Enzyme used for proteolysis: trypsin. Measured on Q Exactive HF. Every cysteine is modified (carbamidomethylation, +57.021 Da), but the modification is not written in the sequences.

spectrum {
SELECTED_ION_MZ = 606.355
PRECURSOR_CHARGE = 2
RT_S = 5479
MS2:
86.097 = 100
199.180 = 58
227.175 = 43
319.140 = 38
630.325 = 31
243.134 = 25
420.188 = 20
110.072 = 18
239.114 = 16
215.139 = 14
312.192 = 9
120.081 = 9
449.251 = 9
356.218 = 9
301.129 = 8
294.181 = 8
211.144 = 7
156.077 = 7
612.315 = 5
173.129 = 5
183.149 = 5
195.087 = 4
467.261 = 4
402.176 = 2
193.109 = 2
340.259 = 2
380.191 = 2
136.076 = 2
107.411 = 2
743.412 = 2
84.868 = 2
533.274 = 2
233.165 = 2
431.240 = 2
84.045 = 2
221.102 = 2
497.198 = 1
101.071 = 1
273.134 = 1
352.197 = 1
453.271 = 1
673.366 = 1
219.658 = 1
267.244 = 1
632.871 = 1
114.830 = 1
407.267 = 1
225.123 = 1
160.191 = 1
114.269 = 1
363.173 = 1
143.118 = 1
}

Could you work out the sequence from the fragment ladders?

The precursor, m/z 606.355 with charge state 2+, has neutral mass 1210.695 Da.

With water plus a proton (19.018) as the starting point, the y ladder from the C-terminus reads:
y2 319.140: +300.122 = tentatively H + Y, or N + W, order unknown
y3 420.188: +101.048 = T
y4 533.274: +113.086 = L/I
y5 630.325: +97.051 = P
y6 743.412: +113.087 = L/I
Gap from the last y ion to MH+: 468.29 = a gap, not read here

Reading the b ions from the N-terminus, with a proton (1.007) as the start:
b2 227.175: +226.168 = a gap consistent with L/I + L/I
b3 340.259: +113.084 = L/I

Between the cleavages of b 340.259 and y 743.412, by the precursor mass: 129.04 = E

Combined: {226.168}LELPLT{300.122}. These steps give only the mass of each gap. I and L are not distinguished.

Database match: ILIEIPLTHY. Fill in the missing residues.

226.168 = IL (calculated 226.168)
300.122 = HY (calculated 300.122)
The peptide's calculated mass is 1210.696 Da.

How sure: near certain
Peak identities: 84.045 = Imm-E-H2O, 86.097 = Imm-L/I, 110.072 = Imm-H, 136.076 = Imm-Y, 183.149 = int IP-CO, 199.180 = a2, 211.144 = int IP, 215.139 = int LT, 221.102 = int TH-H2O, 225.123 = int IE-H2O, 227.175 = b2, 239.114 = int TH, 243.134 = int IE, 294.181 = int PLT-H2O, 301.129 = y2-H2O, 312.192 = int PLT, 319.140 = y2, 340.259 = b3, 352.197 = int LTH, 356.218 = int LIE, 402.176 = y3-H2O, 420.188 = y3, 449.251 = int PLTH, 453.271 = int IEIP, 533.274 = y4, 612.315 = y5-H2O, 630.325 = y5, 743.412 = y6